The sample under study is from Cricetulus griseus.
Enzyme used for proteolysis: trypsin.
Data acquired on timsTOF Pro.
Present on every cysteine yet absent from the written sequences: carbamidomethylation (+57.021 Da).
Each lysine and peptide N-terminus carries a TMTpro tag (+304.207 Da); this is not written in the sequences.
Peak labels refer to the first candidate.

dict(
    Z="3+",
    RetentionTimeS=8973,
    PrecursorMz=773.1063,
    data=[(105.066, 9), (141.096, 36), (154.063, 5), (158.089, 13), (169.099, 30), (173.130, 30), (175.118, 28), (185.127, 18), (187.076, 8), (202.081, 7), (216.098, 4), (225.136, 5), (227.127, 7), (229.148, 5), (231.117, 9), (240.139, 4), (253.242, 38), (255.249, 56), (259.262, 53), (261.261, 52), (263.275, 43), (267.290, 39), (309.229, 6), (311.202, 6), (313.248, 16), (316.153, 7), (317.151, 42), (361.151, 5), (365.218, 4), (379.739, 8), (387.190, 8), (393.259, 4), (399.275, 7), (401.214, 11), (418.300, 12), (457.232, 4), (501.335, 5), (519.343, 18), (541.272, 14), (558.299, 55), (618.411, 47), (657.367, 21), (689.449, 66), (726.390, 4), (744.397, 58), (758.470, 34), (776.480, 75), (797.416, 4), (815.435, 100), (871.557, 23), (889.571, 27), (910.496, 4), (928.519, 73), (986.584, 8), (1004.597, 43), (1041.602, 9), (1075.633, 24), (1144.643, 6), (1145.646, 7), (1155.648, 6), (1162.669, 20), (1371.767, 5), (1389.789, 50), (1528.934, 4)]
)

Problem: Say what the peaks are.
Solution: 175.118 y1 | 185.127 int. LA | 202.081 int. SN | 216.098 int. SQ | 387.190 int. ASLD | 418.300 b1 | 501.335 b2-H2O | 519.343 b2 | 541.272 y5-NH3 | 558.299 y5 | 618.411 b3 | 657.367 y6 | 689.449 b4 | 726.390 y7-H2O | 744.397 y7 | 758.470 b5-H2O | 776.480 b5 | 797.416 y8-H2O | 815.435 y8 | 871.557 b6-H2O | 889.571 b6 | 910.496 y9-H2O | 928.519 y9 | 986.584 b7-H2O | 1004.597 b7 | 1041.602 y10 | 1075.633 b8 | 1144.643 b9-H2O | 1145.646 b9-H2O isotope | 1155.648 y11 | 1162.669 b9 | 1371.767 b11-H2O | 1389.789 b11

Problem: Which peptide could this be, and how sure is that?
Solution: ITVASLDASNLLASVPASQR
Confidence: 0.99